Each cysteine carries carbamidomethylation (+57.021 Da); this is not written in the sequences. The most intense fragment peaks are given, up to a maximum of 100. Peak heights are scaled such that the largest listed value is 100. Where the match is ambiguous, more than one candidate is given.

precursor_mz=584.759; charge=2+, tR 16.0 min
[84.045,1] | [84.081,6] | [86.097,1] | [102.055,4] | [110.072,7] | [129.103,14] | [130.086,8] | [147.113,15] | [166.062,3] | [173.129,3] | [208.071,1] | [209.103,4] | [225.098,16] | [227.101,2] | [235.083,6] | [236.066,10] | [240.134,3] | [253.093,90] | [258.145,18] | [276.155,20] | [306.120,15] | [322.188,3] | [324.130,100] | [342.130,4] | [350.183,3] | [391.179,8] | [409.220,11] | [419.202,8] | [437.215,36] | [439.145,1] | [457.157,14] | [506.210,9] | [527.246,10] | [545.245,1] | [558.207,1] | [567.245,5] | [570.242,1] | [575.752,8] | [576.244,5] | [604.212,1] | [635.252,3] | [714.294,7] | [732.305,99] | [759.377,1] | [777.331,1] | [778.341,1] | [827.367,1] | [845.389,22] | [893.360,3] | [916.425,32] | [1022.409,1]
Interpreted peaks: 147.11 y_1, 276.16 y_2, 391.18 y_3, 506.21 y_4, 635.25 y_5, 732.31 y_6, 845.39 y_7, 916.43 y_8, 527.25 y_9²⁺, 253.09 b_2, 324.13 b_3, 437.22 b_4, 778.34 b_7, 893.36 b_8, 1022.41 b_9, 129.10 y_1-H2O, 130.09 y_1-NH3, 258.15 y_2-H2O, 714.29 y_6-H2O, 235.08 b_2-H2O, 306.12 b_3-H2O, 419.20 b_4-H2O, 225.10 a_2, 409.22 a_4, 575.75 prec-H2O²⁺, 576.24 prec-NH3²⁺, 209.10 internal HA, 227.10 internal PE, 322.19 internal HAI, 342.13 internal PED, 457.16 internal PEDD, 84.05 immonium E-H2O, 84.08 immonium K-NH3, 86.10 immonium L/I, 102.06 immonium E, 110.07 immonium H
Best candidate: DHAIPEDDEK (very strong, 99%)
Modified residues: none; Intensity explained: 94%; Backbone bonds with an ion: 9 of 9

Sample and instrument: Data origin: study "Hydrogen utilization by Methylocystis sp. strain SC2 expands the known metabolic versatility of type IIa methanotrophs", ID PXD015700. The sample originates from Methylocystis hydrogenophila. Sample conditions: strain: SC2; material: cells. Proteins were cut into peptides with trypsin. Spectrometer: Q Exactive.